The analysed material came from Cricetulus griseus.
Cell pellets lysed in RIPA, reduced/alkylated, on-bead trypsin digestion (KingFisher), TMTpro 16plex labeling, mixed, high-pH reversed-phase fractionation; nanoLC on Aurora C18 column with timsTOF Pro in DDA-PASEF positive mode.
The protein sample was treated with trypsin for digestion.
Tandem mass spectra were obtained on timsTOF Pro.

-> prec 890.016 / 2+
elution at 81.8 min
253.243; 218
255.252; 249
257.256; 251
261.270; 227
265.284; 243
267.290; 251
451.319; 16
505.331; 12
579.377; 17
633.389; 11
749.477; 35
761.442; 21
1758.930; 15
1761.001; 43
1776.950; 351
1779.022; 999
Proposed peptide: (tmtpro)-SLQQGPDGLQK(tmtpro) - 90%
Mods: a TMTpro tag on the N-terminus and a TMTpro tag on K11; Chemical formula: C65[13C]14H133N17[15N]4O24; Share of listed intensity explained: 38%; Bonds covered: 6 of 10; Measured neutral mass: 1778.017 Da; Order not shown by the fragments: S1-L2, G5-D7, G8-L9
Assignments:
253.243; 218 n/a
255.252; 249 n/a
257.256; 251 n/a
261.270; 227 n/a
265.284; 243 n/a
267.290; 251 n/a
451.319; 16 y1
505.331; 12 b2
579.377; 17 y2
633.389; 11 b3
749.477; 35 y4
761.442; 21 b4
1758.930; 15 n/a
1761.001; 43 n/a
1776.950; 351 n/a
1779.022; 999 precursor